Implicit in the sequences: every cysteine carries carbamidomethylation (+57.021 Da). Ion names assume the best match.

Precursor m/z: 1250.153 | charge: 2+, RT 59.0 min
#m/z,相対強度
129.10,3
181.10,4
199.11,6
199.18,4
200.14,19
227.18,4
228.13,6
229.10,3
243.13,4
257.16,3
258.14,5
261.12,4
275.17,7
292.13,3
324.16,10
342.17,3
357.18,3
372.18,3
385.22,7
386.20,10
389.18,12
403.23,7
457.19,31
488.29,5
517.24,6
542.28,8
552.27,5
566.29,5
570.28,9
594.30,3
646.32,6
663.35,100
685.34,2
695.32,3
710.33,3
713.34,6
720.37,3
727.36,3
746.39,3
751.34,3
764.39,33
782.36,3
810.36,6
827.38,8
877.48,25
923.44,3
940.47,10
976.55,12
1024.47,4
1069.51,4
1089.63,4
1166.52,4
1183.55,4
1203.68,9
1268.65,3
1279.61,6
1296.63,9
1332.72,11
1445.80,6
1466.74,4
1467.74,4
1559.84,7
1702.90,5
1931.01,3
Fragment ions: 129.10 [y1-H2O], 181.10 [PT-H2O internal], 199.11 [PT internal], 200.14 [a2], 228.13 [b2], 243.13 [LE internal], 257.16 [y2-H2O], 258.14 [y2-NH3], 261.12 [PY internal], 275.17 [y2], 292.13 [YQ internal], 324.16 [PTE(+14.02)-H2O internal], 342.17 [PTE(+14.02) internal], 357.18 [NLE internal], 372.18 [E(+14.02)DL internal], 385.22 [y3-H2O], 386.20 [y3-NH3], 389.18 [PYQ internal], 403.23 [y3], 457.19 [PTE(+14.02)D internal], 517.24 [PYQQ internal], 552.27 [b5-NH3], 566.29 [y4], 570.28 [PTE(+14.02)DL internal], 646.32 [y5-NH3], 663.35 [y5], 713.34 [PTE(+14.02)DLE(+14.02) internal], 746.39 [y6-H2O], 764.39 [y6], 877.48 [y7], 923.44 [b8-NH3], 940.47 [b8], 976.55 [y8], 1089.63 [y9], 1203.68 [y10], 1279.61 [b11-NH3], 1296.63 [b11], 1332.72 [y11], 1445.80 [y12], 1559.84 [y13], 1702.90 [y14], 1931.01 [y16]
Candidate sequences: {"NIPTE(+14.02)DLE(+14.02)NLENLVLTPYQQK": "high, 85%"}
PTMs: methylation on E5 and methylation on E8
Elemental formula: C111H179N27O38
Monoisotopic mass: 2498.2904 Da
Explained intensity: 83%
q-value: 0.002
Neutral mass: 2498.291 Da
Residues the ladder does not order: N1-I2, P3-E5, D6-L7, Q20-K21

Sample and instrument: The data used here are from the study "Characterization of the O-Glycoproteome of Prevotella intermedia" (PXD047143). Taxon: Prevotella intermedia ATCC 25611 = DSM 20706. Conditions of this sample: strain: ATCC 25611. Proteolysis: trypsin. Measurements were performed with Orbitrap Fusion Lumos as the instrument.